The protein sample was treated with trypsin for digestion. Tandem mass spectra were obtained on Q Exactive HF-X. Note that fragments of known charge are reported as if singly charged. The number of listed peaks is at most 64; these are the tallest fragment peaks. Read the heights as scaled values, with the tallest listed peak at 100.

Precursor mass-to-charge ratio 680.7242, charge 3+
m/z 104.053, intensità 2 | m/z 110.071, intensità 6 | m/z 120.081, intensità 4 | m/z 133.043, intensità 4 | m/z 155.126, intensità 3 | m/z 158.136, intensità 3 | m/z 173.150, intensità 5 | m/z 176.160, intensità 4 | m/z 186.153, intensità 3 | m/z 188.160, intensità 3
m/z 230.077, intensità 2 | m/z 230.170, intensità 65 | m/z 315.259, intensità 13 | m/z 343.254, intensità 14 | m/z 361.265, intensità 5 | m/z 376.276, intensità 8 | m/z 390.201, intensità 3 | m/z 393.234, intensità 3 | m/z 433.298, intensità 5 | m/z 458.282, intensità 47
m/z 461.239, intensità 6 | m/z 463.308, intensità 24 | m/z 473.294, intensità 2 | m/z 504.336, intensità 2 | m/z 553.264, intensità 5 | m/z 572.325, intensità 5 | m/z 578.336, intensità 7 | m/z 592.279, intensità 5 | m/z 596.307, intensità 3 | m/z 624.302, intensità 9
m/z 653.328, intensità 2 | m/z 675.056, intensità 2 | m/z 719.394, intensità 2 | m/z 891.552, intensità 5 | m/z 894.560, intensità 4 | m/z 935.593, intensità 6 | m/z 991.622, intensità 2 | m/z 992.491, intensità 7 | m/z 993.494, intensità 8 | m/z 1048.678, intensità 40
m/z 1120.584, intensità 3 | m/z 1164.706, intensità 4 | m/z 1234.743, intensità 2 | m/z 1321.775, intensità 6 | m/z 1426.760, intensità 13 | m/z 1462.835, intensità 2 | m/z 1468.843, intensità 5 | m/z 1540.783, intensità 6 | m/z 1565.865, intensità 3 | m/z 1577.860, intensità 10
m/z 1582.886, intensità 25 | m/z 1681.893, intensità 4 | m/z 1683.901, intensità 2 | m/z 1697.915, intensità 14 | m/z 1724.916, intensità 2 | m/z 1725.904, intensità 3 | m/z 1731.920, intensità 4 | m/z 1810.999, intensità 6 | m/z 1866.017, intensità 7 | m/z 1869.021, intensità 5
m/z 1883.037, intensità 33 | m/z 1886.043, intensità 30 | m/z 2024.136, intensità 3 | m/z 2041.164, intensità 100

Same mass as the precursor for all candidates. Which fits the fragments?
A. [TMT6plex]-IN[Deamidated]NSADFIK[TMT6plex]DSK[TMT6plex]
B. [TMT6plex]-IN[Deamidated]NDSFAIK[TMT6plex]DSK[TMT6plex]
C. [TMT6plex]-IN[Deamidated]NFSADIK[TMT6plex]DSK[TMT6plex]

C, that is, [TMT6plex]-IN[Deamidated]NFSADIK[TMT6plex]DSK[TMT6plex]. Matches among the b and y ions: 14 for A, 14 for B and 17 for C.

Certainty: 99%
Identified fragments: whole tag 230.17, b2 458.28, y5 1048.68, y10 1582.89, y2 463.31, y11 1697.92, b1 343.25, a1 315.26, b10 1577.86, y1 376.28, y3 578.34, b7 992.49, y8 1321.78, y4 935.59, b3 572.33, y9 1468.84, imm(F) 120.08, y10-NH3 1565.87, b4 719.39, precursor-NH3+++ 675.06, y7 1234.74, b9 1462.84